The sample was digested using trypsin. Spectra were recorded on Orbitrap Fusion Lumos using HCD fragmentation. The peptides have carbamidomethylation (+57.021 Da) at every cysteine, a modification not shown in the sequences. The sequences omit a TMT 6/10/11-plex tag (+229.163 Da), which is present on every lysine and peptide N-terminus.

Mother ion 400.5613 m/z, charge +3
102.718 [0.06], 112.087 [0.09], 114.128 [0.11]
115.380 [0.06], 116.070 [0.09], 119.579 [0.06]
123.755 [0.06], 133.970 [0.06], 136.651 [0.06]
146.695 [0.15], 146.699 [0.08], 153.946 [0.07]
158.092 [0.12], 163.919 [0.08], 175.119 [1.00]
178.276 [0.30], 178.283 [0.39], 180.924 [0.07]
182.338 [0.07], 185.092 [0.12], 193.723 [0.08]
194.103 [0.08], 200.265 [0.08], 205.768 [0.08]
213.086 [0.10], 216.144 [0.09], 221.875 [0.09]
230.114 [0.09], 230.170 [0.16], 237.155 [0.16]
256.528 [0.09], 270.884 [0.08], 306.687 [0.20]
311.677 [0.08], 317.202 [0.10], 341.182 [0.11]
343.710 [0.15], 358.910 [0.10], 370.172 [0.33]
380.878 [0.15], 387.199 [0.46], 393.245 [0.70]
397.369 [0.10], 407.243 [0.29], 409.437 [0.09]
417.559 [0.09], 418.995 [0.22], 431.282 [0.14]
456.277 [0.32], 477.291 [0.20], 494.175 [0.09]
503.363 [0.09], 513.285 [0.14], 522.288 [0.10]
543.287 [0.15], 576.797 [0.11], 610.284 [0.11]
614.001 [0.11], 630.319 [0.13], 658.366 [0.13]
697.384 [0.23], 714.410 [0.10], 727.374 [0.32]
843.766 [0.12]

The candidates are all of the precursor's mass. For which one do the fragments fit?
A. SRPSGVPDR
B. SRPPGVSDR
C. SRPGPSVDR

A
b and y ions matched in the spectrum: 11 for A, 6 for B and 6 for C.

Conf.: secure, 99%
Ion assignments: 112.087 (immonium R-NH3) | 158.092 (y1-NH3) | 175.119 (y1) | 194.103 (y3++) | 230.170 (whole tag) | 237.155 (b2++) | 317.202 (b1) | 341.182 (int(PSGV)) | 370.172 (y3-NH3) | 387.199 (y3) | 407.243 (b6++) | 456.277 (b2-NH3) | 513.285 (b8++) | 543.287 (y5) | 630.319 (y6) | 697.384 (b5-NH3) | 714.410 (b5) | 727.374 (y7)